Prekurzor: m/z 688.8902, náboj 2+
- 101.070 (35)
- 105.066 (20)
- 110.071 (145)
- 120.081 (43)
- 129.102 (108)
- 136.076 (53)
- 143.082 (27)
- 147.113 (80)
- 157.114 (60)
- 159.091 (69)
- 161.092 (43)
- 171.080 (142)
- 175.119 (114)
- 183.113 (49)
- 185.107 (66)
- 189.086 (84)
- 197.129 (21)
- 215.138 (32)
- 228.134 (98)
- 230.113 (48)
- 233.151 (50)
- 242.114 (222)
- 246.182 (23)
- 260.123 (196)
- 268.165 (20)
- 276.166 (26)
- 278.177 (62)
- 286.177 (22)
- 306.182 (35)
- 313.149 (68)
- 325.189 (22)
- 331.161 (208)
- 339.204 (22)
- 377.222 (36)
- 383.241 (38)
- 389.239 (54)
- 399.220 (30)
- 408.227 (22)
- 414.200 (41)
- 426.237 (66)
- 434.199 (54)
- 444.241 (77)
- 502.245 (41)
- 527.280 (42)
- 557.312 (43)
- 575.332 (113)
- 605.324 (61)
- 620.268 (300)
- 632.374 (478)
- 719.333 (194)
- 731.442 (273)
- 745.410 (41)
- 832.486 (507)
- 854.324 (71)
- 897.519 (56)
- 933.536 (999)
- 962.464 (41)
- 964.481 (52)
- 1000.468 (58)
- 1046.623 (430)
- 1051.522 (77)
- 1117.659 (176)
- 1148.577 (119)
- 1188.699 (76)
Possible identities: {"TSAALTTVGSVITR": "99%"}
Modified residues: none | Elemental formula: C58H105N17O21 | Calculated monoisotopic mass: 1375.7671 Da | Precursor mass error: -0.9 ppm | Share of listed intensity explained: 64% | Bonds covered: 9 of 13 | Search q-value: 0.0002 | From protein: Tumor protein D54-like isoform X9 (TPD52L2, A0AAD8CVK9) | Residues: 140-153 | Order taken from the database: T1-S2, G9-I12
Ion assignments: 175.119 = y1 | 276.166 = y2 | 632.374 = y6 | 731.442 = y7 | 832.486 = y8 | 933.536 = y9 | 1046.623 = y10 | 1117.659 = y11 | 1188.699 = y12 | 189.086 = b2 | 260.123 = b3 | 331.161 = b4 | 444.241 = b5 | 745.410 = b8 | 171.080 = b2-H2O | 242.114 = b3-H2O | 313.149 = b4-H2O | 426.237 = b5-H2O | 527.280 = b6-H2O | 161.092 = a2 | 143.082 = internal AA | 197.129 = internal LT-H2O | 215.138 = internal LT | 230.113 = internal SAA | 268.165 = internal ALT-H2O | 286.177 = internal ALT

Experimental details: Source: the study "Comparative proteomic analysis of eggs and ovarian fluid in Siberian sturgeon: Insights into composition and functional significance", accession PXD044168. The sample analysed here came from Acipenser baerii. The proteins were cleaved with trypsin. The data come from Orbitrap Exploris 480.